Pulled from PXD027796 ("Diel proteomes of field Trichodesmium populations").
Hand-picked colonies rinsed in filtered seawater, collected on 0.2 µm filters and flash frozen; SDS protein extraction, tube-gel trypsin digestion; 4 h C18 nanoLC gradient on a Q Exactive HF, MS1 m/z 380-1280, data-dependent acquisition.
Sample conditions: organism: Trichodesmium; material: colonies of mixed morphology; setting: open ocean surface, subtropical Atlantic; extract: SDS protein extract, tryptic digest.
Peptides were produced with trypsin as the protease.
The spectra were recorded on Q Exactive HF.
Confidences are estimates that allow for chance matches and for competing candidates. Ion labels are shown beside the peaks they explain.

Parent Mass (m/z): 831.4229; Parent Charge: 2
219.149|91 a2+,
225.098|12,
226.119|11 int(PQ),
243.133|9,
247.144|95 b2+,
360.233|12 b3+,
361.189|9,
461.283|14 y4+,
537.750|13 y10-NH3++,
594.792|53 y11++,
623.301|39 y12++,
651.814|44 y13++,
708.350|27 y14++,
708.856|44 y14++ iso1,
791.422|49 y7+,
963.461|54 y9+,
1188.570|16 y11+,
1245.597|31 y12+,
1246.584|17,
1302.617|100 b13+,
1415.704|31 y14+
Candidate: FVIGGPQGDC[Carbamidomethyl]GLTGRK - confident, 99%
PTMs: carbamidomethylation on C10
Theoretical neutral mass: 1660.8355 Da
Precursor mass error: -2.6 ppm
Explained intensity: 94%
Bond coverage: 8 of 15
Neutral mass: 1660.831 Da